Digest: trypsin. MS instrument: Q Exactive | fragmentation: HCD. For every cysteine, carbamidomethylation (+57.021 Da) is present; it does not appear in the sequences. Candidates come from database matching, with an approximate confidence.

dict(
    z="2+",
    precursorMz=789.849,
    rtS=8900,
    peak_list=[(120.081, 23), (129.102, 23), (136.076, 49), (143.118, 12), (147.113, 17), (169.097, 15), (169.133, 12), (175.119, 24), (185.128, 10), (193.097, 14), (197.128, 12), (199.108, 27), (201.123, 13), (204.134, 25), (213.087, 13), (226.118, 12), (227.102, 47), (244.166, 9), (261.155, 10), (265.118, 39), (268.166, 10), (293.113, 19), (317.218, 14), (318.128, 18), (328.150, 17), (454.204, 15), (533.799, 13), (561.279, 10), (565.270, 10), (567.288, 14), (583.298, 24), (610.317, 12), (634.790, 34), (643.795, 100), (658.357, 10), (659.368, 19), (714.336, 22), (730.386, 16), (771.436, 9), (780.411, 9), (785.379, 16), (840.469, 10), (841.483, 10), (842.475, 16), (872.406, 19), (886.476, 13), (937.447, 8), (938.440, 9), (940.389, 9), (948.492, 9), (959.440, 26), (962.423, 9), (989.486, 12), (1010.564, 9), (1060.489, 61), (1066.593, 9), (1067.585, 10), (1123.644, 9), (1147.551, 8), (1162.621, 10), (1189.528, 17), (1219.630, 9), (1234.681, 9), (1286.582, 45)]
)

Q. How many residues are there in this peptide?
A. A total of 14 residues.

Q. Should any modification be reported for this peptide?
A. No, none.

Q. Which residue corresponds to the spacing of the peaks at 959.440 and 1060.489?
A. Spacing 101.049 -> threonine (T), residue mass 101.048.

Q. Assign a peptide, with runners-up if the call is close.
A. YEPETSSAMGFGFR
Confidence: very strong, 99%

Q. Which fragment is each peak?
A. imm. F = 120.081 | imm. Y = 136.076 | y1 = 175.119 | int(EP-CO) = 199.108 | int(EP) = 227.102 | a2 = 265.118 | b2 = 293.113 | int(ETS) = 318.128 | int(PET) = 328.150 | y5 = 583.298 | y12-H2O^2 = 634.790 | y12^2 = 643.795 | y6 = 714.336 | y7 = 785.379 | y8 = 872.406 | y9 = 959.440 | y10 = 1060.489 | y11 = 1189.528 | y12 = 1286.582

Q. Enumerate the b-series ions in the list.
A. b2.